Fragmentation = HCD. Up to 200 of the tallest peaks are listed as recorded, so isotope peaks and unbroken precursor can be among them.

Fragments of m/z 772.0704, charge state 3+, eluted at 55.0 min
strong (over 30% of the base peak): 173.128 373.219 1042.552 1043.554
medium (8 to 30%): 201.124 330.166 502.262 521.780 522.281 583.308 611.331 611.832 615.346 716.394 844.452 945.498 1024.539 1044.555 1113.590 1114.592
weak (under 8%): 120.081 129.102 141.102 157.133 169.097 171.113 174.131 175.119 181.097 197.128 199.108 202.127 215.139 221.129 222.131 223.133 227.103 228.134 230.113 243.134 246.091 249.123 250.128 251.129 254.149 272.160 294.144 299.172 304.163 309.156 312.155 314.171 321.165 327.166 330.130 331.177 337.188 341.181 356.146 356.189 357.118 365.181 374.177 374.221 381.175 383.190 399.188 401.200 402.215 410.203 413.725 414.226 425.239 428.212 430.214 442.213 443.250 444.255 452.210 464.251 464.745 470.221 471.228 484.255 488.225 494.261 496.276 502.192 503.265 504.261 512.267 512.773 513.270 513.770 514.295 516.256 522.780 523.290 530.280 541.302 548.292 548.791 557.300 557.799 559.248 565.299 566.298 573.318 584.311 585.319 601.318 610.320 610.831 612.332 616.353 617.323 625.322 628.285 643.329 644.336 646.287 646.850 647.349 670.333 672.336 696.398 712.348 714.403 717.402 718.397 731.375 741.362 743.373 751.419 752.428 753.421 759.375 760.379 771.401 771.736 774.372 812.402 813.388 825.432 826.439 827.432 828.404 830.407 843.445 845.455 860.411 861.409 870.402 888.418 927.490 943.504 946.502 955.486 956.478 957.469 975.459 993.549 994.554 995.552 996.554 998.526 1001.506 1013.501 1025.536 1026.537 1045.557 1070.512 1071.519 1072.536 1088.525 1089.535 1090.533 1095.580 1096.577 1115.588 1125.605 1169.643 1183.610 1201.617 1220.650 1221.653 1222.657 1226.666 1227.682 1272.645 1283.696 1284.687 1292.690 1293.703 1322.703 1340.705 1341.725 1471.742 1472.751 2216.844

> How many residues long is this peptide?
A total of 22 residues.

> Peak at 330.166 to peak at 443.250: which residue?
Subtraction gives 113.084, which matches the residue mass of leucine or isoleucine (L/I) (113.084).

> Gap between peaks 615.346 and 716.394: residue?
Peak-to-peak difference 101.048; matches threonine (T), residue mass 101.048.

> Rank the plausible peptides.
SIELSALEMGGLAPTQTLEPTR
Confidence: 99%

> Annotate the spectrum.
141.10  int(AP-CO)
169.10  int(AP)
171.11  int(GL)
173.13  a2
174.13  a2 M+1
175.12  y1
181.10  int(PT-H2O)
197.13  int(TL-H2O)
199.11  int(PT)
201.12  b2
202.13  b2 M+1
215.14  int(TL)
227.10  int(EP)
228.13  int(GGL)
230.11  int(TQ)
243.13  int(IE)
246.09  int(MGG)
254.15  int(LSA-H2O)
272.16  int(LSA)
299.17  y5-H2O++
309.16  int(PTQ-H2O)
312.16  b3-H2O
314.17  int(ALE)
327.17  int(PTQ)
330.17  b3
356.19  y3-NH3
373.22  y3
374.18  int(LEM)
374.22  y3 M+1
401.20  int(ELSA)
413.73  y7-H2O++
414.23  y7-H2O++ M+1
425.24  b4-H2O
428.21  int(PTQT)
443.25  b4
444.26  b4 M+1
464.25  y8-H2O++
464.75  y8-NH3++
484.26  y4-H2O
502.26  y4
503.27  y4 M+1
512.27  b5-H2O
512.77  y9-H2O++
513.27  y9-H2O++ M+1
513.77  y9-H2O++ M+2
521.78  y9++
522.28  y9++ M+1
522.78  y9++ M+2
530.28  b5
541.30  int(PTQTL)
548.29  y10-H2O++
548.79  y10-H2O++ M+1
557.30  y10++
557.80  y10++ M+1
583.31  b6-H2O
584.31  b6-H2O M+1
585.32  b6-H2O M+2
601.32  b6
615.35  y5
616.35  y5 M+1
696.40  b7-H2O
714.40  b7
716.39  y6
717.40  y6 M+1
825.43  b8-H2O
826.44  b8-H2O M+1
827.43  y7-NH3
843.45  b8
844.45  y7
845.46  y7 M+1
927.49  y8-H2O
945.50  y8
946.50  y8 M+1
1013.50  b10-H2O
1024.54  y9-H2O
1025.54  y9-H2O M+1
1026.54  y9-H2O M+2
1042.55  y9
1043.55  y9 M+1
1044.56  y9 M+2
1045.56  y9 M+3
1070.51  b11-H2O
1071.52  b11-H2O M+1
1088.53  b11
1089.54  b11 M+1
1090.53  b11 M+2
1095.58  y10-H2O
1096.58  y10-H2O M+1
1113.59  y10
1114.59  y10 M+1
1115.59  y10 M+2
1183.61  b12-H2O
1201.62  b12
1226.67  y11
1272.65  b13
1283.70  y12
1322.70  y13-H2O
1340.71  y13

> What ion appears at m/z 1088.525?
m/z 1088.525 is b11: the first 11 residues (SIELSALEMGG), charge 1+.

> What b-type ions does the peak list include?
b2, b3, b4, b5, b6, b7, b8, b11, b12 and b13.

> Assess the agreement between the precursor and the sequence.
The expected m/z is 772.0701, making the error +0.3 ppm.

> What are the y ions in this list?
y1, y3, y4, y5, y6, y7, y8, y9, y10, y11, y12 and y13.